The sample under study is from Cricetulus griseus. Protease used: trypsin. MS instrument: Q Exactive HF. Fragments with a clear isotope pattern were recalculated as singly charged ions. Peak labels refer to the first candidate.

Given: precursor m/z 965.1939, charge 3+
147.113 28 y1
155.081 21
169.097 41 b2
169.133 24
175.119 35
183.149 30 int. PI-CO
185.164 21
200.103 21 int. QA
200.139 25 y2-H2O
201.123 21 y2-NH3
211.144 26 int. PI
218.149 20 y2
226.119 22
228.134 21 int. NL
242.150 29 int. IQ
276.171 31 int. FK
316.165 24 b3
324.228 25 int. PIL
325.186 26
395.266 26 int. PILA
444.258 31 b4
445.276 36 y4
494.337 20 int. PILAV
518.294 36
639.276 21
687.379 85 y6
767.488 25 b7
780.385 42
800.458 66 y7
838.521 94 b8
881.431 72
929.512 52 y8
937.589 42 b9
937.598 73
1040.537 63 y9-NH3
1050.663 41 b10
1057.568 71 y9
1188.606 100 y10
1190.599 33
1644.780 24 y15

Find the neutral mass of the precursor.
Multiplying (m/z − 1.00728) by 3 gives a neutral mass of 2892.560 Da.

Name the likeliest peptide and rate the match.
PAFKPILAVIQAGGDNLMQEINQNLAK (high)

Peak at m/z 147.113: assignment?
m/z 147.113 is assigned as y1, that is, the last residue (K), charge 1+.

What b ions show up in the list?
b2, b3, b4, b7, b8, b9 and b10.